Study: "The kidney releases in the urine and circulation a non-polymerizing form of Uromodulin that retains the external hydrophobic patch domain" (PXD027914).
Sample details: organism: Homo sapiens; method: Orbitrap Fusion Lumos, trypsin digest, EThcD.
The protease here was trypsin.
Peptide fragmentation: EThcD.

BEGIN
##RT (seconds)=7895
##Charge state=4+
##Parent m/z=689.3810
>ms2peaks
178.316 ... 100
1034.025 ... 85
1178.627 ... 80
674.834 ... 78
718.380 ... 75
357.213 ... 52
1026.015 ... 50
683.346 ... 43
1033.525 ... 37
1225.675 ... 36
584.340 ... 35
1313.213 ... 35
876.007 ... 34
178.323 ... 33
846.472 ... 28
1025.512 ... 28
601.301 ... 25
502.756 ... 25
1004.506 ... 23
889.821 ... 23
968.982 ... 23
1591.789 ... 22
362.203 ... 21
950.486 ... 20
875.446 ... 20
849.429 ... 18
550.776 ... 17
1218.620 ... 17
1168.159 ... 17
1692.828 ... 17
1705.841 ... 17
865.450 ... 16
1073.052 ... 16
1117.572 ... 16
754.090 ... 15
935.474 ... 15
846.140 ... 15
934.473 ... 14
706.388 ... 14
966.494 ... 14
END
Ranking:
* AFADKLTDAAPLIEAQEADRLVLVGK - good
Modifications: none
Calculated mass: 2753.4963 Da
Precursor error: -0.5 ppm
Share of listed intensity explained: 32%
Bond coverage: 7 of 25
Measured neutral mass: 2753.495 Da
Stretches of unproven order: A3-A9, P11-I13, E14-V22, L23-G25
Annotation: 357.21 (int DKL), 502.76 (b10 2+), 584.34 (y16 3+), 706.39 (z13 2+), 846.14 (y24 3+), 846.47 (y24 3+ M+1), 876.01 (y16 2+), 889.82 (z25 3+), 950.49 (c9), 1004.51 (b10), 1117.57 (c11-H), 1178.63 (c22 2+), 1313.21 (c25 2+)